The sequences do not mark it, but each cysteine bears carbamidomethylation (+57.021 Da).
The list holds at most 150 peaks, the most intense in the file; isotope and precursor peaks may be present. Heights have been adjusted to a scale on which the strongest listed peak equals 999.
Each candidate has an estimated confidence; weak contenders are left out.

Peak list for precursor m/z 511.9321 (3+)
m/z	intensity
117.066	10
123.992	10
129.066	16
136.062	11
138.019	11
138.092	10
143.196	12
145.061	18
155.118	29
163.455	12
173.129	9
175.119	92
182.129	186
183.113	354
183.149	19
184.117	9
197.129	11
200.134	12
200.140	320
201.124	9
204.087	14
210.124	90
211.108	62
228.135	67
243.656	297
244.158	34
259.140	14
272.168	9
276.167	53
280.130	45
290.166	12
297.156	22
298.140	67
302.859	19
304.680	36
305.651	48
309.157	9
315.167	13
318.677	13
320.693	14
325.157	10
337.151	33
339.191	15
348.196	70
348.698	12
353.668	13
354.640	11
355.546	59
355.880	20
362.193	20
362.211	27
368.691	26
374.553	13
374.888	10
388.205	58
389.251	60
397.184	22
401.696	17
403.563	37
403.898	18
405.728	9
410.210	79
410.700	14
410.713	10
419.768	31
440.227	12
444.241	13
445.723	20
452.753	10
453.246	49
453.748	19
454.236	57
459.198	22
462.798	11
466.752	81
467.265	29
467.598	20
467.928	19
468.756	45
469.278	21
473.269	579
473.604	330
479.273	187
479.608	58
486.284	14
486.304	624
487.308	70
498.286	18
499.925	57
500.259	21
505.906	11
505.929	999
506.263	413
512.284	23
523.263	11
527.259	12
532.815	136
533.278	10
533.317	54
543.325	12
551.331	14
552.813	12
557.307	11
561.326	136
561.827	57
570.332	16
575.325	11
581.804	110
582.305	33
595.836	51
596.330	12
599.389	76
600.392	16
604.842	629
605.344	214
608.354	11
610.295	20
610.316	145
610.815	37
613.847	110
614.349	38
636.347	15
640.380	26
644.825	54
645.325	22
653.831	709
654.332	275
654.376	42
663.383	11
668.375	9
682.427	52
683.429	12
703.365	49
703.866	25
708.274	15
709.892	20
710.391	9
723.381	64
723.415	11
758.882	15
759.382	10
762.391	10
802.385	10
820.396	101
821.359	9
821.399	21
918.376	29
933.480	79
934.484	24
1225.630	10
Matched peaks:
* 175.119 = y1
* 276.167 = y2
* 389.251 = y3
* 486.304 = y4
* 243.656 = y4++
* 599.389 = y5
* 468.756 = y7++
* 533.278 = y8++
* 581.804 = y9++
* 610.316 = y10++
* 653.831 = y11++
* 703.365 = y12++
* 228.135 = b2
* 315.167 = b3
* 259.140 = y2-NH3
* 469.278 = y4-NH3
* 682.427 = y6-H3PO4
* 762.391 = y6-H2O
* 419.768 = y7-H3PO4++
* 532.815 = y9-H3PO4++
* 561.326 = y10-H3PO4++
* 604.842 = y11-H3PO4++
* 644.825 = y11-H2O++
* 654.376 = y12-H3PO4++
* 210.124 = b2-H2O
* 211.108 = b2-NH3
* 297.156 = b3-H2O
* 298.140 = b3-NH3
* 368.691 = b7-H2O++
* 918.376 = b8-NH3
* 459.198 = b8-H2O++
* 200.140 = a2
* 479.273 = precursor-H3PO4+++
* 505.929 = precursor-H2O+++
* 117.066 = int SG-CO
* 145.061 = int SG
* 440.227 = int GPER
* 244.158 = y4++ isotope
* 479.608 = precursor-H3PO4+++ isotope
* 487.308 = y4 isotope
* 506.263 = precursor-H2O+++ isotope
* 533.317 = y9-H3PO4++ isotope
* 561.827 = y10-H3PO4++ isotope
* 582.305 = y9++ isotope
* 600.392 = y5 isotope
* 605.344 = y11-H3PO4++ isotope
* 610.815 = y10++ isotope
* 645.325 = y11-H2O++ isotope
* 654.332 = y11++ isotope
* 683.429 = y6-H3PO4 isotope
* 703.866 = y12++ isotope
Assignment: QVSGPERT[Phospho]IPITR (confidence 99%)
Error: +2.1 ppm | Bond coverage: 11 of 12 | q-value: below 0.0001 | Protein: Alpha-crystallin B chain (CRYAB, P02511) | Protein positions: 151-163

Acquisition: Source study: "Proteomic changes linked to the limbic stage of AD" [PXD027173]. Organism of origin: Homo sapiens. Recorded for this sample: material: brain tissue, entorhinal cortex; clinical group: Alzheimer's disease (Braak stage III-IV); extract: Fe(III)-IMAC phosphopeptide enrichment. Protease used: trypsin. Measured on Q Exactive HF (HCD).